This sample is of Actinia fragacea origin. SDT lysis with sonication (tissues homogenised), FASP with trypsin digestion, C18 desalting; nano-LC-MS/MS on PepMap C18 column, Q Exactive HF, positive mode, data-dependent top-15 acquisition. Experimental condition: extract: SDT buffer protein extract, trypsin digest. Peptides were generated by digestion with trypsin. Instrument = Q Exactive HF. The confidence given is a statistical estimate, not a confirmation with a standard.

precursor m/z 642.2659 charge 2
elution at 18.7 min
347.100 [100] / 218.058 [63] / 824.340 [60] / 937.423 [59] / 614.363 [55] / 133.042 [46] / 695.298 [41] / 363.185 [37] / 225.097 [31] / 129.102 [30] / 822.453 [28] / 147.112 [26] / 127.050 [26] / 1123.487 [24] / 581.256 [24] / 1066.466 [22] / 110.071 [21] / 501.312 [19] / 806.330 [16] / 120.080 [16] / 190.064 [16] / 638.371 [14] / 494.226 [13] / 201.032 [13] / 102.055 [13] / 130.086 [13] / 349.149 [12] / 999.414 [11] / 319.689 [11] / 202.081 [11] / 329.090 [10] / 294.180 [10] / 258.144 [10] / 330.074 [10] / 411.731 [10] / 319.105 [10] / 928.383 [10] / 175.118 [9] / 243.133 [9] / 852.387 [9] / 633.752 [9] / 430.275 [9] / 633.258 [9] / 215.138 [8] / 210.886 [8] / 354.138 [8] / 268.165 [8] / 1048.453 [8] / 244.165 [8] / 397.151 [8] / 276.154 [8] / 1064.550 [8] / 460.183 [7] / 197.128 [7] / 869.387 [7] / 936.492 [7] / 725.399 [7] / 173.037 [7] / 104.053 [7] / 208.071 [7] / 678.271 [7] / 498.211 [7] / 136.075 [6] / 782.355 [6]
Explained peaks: b3+ 347.100; b2+ 218.058; y7+ 824.340; y8+ 937.423; a1+ 133.042; y6+ 695.298; y3+ 363.185; y1-H2O+ 129.102; y1+ 147.112; y10+ 1123.487; y5+ 581.256; y9+ 1066.466; y7-H2O+ 806.330; a2+ 190.064; y4+ 494.226; imm. E 102.055; y1-NH3+ 130.086; int NS 202.081; b3-H2O+ 329.090; y2-H2O+ 258.144; a3+ 319.105; int EL 243.133; parent-NH3++ 633.752; parent-H2O++ 633.258; int EL-CO 215.138; y9-H2O+ 1048.453; y2+ 276.154; b4+ 460.183; imm. M 104.053; y6-NH3+ 678.271
Best hit: C(+57.02)GELENSMSEK
Estimated confidence: confident
Alternatives: none in contention
Modified residues: carbamidomethylation on C1 | Molecular formula: C49H82N14O22S2 | Error: +0.2 ppm | Matched intensity: 62% | Bonds covered: 10 of 10 | Observed mass: 1282.517 Da | Residues the ladder does not order: none